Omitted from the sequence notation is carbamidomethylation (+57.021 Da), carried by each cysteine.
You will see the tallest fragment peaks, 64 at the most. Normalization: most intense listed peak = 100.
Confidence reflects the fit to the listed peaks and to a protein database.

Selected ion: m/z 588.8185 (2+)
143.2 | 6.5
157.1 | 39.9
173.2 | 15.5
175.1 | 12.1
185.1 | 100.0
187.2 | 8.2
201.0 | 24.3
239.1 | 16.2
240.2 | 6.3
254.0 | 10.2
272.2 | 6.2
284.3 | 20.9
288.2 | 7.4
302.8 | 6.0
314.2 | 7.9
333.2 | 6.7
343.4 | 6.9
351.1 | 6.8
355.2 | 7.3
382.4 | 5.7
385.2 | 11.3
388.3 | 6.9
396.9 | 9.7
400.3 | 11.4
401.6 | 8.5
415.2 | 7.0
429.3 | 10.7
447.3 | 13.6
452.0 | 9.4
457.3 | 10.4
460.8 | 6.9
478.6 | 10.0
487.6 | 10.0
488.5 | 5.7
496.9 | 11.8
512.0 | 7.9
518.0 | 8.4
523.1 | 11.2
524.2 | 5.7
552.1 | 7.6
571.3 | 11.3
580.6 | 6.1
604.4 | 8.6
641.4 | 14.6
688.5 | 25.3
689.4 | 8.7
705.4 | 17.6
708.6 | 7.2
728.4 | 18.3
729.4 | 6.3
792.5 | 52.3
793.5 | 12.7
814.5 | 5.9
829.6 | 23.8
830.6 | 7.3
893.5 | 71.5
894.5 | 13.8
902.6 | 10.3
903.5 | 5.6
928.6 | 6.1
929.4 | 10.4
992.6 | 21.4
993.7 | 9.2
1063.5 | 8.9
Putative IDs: {"IAVTSTM(ox)GPGVK": "99%"}
Chemical formula: C50H89N13O17S
Calculated mass: 1175.6220 Da
Error: +0.4 ppm
Matched intensity: 51%
Bonds covered: 8 of 11
Organism: Methylorubrum extorquens
Observed mass: 1175.622 Da
Order not fixed by the main ion series: P9-K12
Fragment ions: 400.3: y4 | 457.3: y5 | 604.4: y6 | 302.8: y6(2+) | 705.4: y7 | 792.5: y8 | 396.9: y8(2+) | 893.5: y9 | 447.3: y9(2+) | 992.6: y10 | 496.9: y10(2+) | 1063.5: y11 | 185.1: b2 | 284.3: b3 | 385.2: b4 | 382.4: y4-18 | 157.1: a2 | 793.5: y8 iso1 | 894.5: y9 iso1 | 993.7: y10 iso1

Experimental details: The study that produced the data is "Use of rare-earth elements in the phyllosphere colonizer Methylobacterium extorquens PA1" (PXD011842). organism=Methylorubrum extorquens PA1. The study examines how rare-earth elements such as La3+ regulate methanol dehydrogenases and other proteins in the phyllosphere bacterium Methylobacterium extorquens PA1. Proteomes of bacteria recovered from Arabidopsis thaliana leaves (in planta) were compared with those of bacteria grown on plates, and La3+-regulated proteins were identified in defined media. Recorded for this sample: strain: PA1; material: bacterial cells. The protease here was trypsin. Acquisition details: instrument Orbitrap Fusion, fragmentation HCD. Low-resolution MS/MS; allow 0.5 m/z on fragment masses.